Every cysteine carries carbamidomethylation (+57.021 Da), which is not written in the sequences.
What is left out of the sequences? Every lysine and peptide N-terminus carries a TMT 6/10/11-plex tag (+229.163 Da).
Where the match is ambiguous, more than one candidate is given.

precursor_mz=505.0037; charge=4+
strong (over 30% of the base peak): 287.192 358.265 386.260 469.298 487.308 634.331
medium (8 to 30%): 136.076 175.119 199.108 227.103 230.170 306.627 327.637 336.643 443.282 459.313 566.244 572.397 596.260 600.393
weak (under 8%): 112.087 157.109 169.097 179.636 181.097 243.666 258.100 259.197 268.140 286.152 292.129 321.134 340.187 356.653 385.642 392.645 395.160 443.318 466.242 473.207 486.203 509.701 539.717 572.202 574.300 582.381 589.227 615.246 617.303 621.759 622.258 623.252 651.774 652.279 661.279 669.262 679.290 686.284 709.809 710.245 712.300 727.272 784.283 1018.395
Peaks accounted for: immonium R-NH3 = 112.087; immonium Y = 136.076; y1-H2O = 157.109; internal-PA = 169.097; y1 = 175.119; internal-PE-CO = 199.108; internal-PE = 227.103; whole tag = 230.170; a1 = 259.197; y2-NH3 = 286.152; b1 = 287.192; internal-YQ = 292.129; internal-LPE = 340.187; a2 = 358.265; y6-NH3^2 = 385.642; b2 = 386.260; a3 = 459.313; y3 = 466.242; b3-H2O = 469.298; b3 = 487.308; y8^2 = 539.717; a4 = 572.397; b4-H2O = 582.381; y9^2 = 596.260; b4 = 600.393; y5-NH3 = 617.303; y5 = 634.331; y10-H2O^2 = 651.774; y10-H2O^2 M+1 = 652.279; internal-PELYQD[Cation:Ca] = 784.283
Putative IDs:
  GVTLPELYQDPAYQR and a calcium ion in place of two protons (+37.947 Da), position not fixed by the fragments, 90%
Source protein: Carnitine O-palmitoyltransferase 2, mitochondrial (Cpt2, P52825); Residues: 567-581; Measured neutral mass: 2015.986 Da

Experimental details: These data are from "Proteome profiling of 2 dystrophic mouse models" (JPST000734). The sample comes from Mus musculus. Experimental condition: strain: C57BL/6 background; material: tibialis anterior muscle; health: mixed: healthy and Duchenne muscular dystrophy models; time: 16 weeks of age; multiplexed genotypes: wild type, mdx, mdx52 (3 mice each); fraction: IEF fraction 34. Digestion was done with trypsin. Spectra were acquired by HCD fragmentation; the instrument was Q Exactive.